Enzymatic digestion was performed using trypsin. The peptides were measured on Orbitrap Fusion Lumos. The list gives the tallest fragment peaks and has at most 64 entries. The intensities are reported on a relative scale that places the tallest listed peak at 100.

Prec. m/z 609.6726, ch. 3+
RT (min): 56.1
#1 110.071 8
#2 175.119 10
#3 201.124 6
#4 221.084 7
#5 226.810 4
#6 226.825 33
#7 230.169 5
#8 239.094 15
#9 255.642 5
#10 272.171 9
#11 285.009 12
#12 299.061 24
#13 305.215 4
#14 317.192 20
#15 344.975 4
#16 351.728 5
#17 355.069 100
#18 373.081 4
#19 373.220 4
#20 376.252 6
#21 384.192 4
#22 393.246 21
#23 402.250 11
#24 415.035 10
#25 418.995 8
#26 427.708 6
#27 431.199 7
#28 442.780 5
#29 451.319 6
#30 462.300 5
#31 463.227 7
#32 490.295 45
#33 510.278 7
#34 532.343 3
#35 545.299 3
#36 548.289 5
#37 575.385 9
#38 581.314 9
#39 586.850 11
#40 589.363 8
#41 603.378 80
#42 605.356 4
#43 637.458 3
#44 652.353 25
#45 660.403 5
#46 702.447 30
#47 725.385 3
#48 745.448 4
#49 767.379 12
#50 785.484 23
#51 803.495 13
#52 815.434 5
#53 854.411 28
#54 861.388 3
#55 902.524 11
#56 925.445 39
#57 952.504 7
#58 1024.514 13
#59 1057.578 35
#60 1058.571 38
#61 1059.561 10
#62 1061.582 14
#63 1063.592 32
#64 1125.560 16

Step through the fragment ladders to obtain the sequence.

From precursor m/z 609.6726 and charge 3+, the neutral mass comes to 1825.996 Da.

y-ion ladder, read starting at the C-terminus, from H2O plus a proton (19.018):
y1 175.119: +156.101 = R
y2 272.171: +97.052 = P
y3 373.220: +101.049 = T
y4 510.278: +137.058 = H
y5 581.314: +71.036 = A
y6 652.353: +71.039 = A
y7 767.379: +115.026 = D
y8 854.411: +87.032 = S
y9 925.445: +71.034 = A
y10 1024.514: +99.069 = V
y11 1125.560: +101.046 = T
Subtract the last y ion from the whole peptide (MH+): 701.44 = a gap (residues unknown)

b series, read from the N-terminus, beginning at a proton (1.007):
b 490.295: +489.288 = maybe A + N, or G + Q, after taking off the terminal +304.21; order not shown
b 603.378: +113.083 = L/I
b 702.447: +99.069 = V
b 803.495: +101.048 = T

Putting the steps together: {489.288}LVTVASDAAHTPR. This is not a full sequence. I and L are not distinguished.

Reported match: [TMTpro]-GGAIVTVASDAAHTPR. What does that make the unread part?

[TMTpro]-GGA weighs 489.287, for the gap of 489.288.
The peptide's calculated mass is 1825.997 Da.

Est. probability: 99%
Fragment matches:
mz,ion
603.378,b4
490.295,b3
925.445,y9
702.447,b5
854.411,y8
652.353,y6
785.484,b6-H2O
1125.560,y11
803.495,b6
1024.514,y10
767.379,y7
175.119,y1
272.171,y2
581.314,y5
575.385,a4
110.071,imm(H)
510.278,y4
463.227,y9²⁺
427.708,y8²⁺
201.124,int(VT)
462.300,a3
255.642,y4²⁺
384.192,y7²⁺
305.215,intact tag
373.220,y3